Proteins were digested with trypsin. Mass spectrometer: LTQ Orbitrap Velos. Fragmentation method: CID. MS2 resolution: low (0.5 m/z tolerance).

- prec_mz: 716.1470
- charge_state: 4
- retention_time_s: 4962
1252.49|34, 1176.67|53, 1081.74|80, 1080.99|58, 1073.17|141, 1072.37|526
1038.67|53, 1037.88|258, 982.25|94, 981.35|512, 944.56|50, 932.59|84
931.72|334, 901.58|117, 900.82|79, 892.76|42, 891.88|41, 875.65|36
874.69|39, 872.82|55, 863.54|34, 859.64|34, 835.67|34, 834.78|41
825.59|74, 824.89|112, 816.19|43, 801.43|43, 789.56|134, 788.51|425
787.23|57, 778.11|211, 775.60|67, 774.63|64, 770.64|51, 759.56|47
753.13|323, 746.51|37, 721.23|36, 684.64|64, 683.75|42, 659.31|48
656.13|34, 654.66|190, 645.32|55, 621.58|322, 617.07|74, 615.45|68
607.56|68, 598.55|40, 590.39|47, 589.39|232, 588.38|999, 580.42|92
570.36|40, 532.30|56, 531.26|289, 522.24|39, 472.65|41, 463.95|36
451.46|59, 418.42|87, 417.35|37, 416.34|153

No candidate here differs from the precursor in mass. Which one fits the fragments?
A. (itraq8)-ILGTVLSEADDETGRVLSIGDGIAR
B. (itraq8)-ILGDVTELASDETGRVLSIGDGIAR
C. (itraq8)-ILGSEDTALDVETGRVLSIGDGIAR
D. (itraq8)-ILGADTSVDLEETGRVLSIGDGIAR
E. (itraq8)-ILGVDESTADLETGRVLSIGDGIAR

It is D, (itraq8)-ILGADTSVDLEETGRVLSIGDGIAR.

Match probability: 90%
Peak labels:
mz,ion
588.38,y6
1072.37,b18-H2O(2+)
981.35,b16(2+)
788.51,y8
931.72,b15(2+)
531.26,y5
1037.88,b17(2+)
589.39,y6 13C
778.11,y23(3+) or y15-H2O(2+)
416.34,y4
789.56,y8 13C
901.58,y9
824.89,b13(2+)
418.42,b1
607.56,y12(2+)
787.23,y15(2+)
532.30,y5 13C
1176.67,b9
944.56,b7-H2O
417.35,y4 13C